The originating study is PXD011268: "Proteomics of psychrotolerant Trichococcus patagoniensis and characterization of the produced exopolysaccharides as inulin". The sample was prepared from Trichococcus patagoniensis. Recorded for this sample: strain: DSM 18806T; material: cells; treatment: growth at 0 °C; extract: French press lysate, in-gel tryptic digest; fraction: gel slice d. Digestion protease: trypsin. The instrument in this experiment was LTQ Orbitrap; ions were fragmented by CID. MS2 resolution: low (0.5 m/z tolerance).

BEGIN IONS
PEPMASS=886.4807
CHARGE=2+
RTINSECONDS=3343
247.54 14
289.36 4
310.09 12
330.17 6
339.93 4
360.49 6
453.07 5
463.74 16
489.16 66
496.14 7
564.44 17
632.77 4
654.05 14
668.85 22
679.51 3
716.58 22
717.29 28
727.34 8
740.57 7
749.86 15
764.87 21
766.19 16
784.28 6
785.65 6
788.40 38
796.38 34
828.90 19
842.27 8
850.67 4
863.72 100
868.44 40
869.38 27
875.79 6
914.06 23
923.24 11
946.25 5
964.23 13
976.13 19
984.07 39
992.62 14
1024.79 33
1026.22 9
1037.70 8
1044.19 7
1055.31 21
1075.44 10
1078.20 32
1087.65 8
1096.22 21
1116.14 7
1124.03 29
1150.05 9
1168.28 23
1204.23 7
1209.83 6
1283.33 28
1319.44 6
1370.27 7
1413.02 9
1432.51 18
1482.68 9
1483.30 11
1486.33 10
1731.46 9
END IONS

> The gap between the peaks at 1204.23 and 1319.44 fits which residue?
The spacing comes out at 115.21. That corresponds to aspartate (D), residue mass 115.03.

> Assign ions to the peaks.
489.16 → y(4)+
717.29 → y(6)+
788.40 → y(7)+
976.13 → y(9)+
1075.44 → y(10)+
1204.23 → y(11)+
1319.44 → y(12)+
1432.51 → y(13)+
716.58 → y(13)++
339.93 → b(3)+
453.07 → b(4)+
796.38 → b(7)+
984.07 → b(9)+
1055.31 → b(10)+
1168.28 → b(11)+
1283.33 → b(12)+

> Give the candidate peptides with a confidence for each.
ILLLDEVTSALDEANR
Match probability: 0.99
Not ruled out: none in contention

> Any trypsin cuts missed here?
No missed cleavages.

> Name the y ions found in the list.
y4, y6, y7, y9, y10, y11, y12 and y13.

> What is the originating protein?
Putative ABC transport system ATP-binding protein (C8U37_1236, A0A2T5IBQ2), residues 154 to 169.

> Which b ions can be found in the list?
b3, b4, b7, b9, b10, b11 and b12.